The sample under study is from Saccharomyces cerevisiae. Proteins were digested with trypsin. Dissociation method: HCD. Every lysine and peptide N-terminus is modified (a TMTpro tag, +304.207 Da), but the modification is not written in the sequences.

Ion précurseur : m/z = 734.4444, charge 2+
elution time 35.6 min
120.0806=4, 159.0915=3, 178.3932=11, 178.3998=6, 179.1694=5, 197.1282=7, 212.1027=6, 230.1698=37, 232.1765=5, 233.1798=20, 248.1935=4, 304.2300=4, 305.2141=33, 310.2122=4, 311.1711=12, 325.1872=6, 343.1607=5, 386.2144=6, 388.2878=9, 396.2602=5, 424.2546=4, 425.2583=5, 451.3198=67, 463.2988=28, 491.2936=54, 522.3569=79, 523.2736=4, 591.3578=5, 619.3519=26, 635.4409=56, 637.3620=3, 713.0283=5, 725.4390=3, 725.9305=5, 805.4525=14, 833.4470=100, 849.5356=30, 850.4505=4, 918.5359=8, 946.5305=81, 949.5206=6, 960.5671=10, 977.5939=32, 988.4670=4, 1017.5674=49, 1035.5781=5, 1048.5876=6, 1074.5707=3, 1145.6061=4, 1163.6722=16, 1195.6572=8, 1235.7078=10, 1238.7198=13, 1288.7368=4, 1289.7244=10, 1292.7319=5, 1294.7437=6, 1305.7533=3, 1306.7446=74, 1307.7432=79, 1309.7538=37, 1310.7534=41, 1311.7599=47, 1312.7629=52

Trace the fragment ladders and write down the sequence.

The 2+ precursor at m/z 734.4444 corresponds to a neutral mass of 1466.874 Da.

The y ladder begins at 19.018 (water plus a proton) and is read from the C-terminus:
y1 451.3198: +432.3020 = K(+304.21)
y2 522.3569: +71.0371 = A
y3 635.4409: +113.0840 = L/I
y5 849.5356: +214.0947 = maybe D + V; order not shown
y6 977.5939: +128.0583 = Q
Intact peptide (MH+) less the final y ion: 490.29 = W with the terminal +304.21

b ladder from the N-terminus, baseline proton = 1.007:
b1 491.2936: +490.2863 = W with the terminal +304.21
b2 619.3519: +128.0583 = Q
b4 833.4470: +214.0951 = maybe D + V; order not shown
b5 946.5305: +113.0835 = L/I
b6 1017.5674: +71.0369 = A
MH+ - H2O - last b ion: 432.30 = K(+304.21)

These steps get as far as WQ{214.0951}LAK, leaving the gaps open. Read L as L or I.

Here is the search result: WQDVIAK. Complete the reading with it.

214.0951 Da is DV, whose residues add up to 214.095.
Peptide mass: 1466.874 Da (calculated).

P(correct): 95%
Labelled peaks:
ion	m/z
imm W	159.09
tag ion	305.21
int QDV	343.16
y1	451.32
a1	463.30
b1	491.29
y2	522.36
a2	591.36
b2	619.35
y3	635.44
precursor-H2O++	725.44
precursor-NH3++	725.93
a4	805.45
b4	833.45
y5	849.54
a5	918.54
b5	946.53
y6-NH3	960.57
y6	977.59
b6	1017.57